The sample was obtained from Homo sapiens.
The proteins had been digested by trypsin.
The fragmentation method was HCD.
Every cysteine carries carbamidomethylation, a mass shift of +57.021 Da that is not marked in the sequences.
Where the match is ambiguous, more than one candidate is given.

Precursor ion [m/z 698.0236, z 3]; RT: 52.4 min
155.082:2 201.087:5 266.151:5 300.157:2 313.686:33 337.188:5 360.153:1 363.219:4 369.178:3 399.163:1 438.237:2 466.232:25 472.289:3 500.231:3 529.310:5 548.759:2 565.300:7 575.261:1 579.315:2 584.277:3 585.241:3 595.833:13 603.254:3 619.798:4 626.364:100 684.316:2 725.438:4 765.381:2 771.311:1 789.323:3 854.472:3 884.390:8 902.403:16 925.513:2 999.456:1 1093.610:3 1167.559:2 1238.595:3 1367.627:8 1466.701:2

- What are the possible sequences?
  SGGGTGWGELPPAAEVPGPLSR - very strong

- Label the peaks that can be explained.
  int PG (155.082), int AE (201.087), int PPA (266.151), int GEL (300.157), y6++ (313.686), int PPAA (337.188), b5 (360.153), y7++ (363.219), int PAAE (369.178), b6-H2O (399.163), int PPAAE (466.232), y4 (472.289), y5 (529.310), int PPAAEV (565.300), a7 (575.261), b7-H2O (585.241), y12++ (595.833), b7 (603.254), y6 (626.364), y7 (725.438), b9-H2O (771.311), b9 (789.323), y8 (854.472), b10-H2O (884.390), b10 (902.403), y9 (925.513), b11 (999.456), y11 (1093.610), b14 (1238.595), b15 (1367.627), b16 (1466.701)

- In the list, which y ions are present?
  y4, y5, y6, y7, y8, y9, y11 and y12.

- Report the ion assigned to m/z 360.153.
  Peak m/z 360.153 -> b5: the first 5 residues (SGGGT), charge 1+.

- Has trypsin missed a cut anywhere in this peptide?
  There are none.

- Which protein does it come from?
  Coiled-coil domain-containing protein 120 (CCDC120, Q96HB5), residues 456 to 477.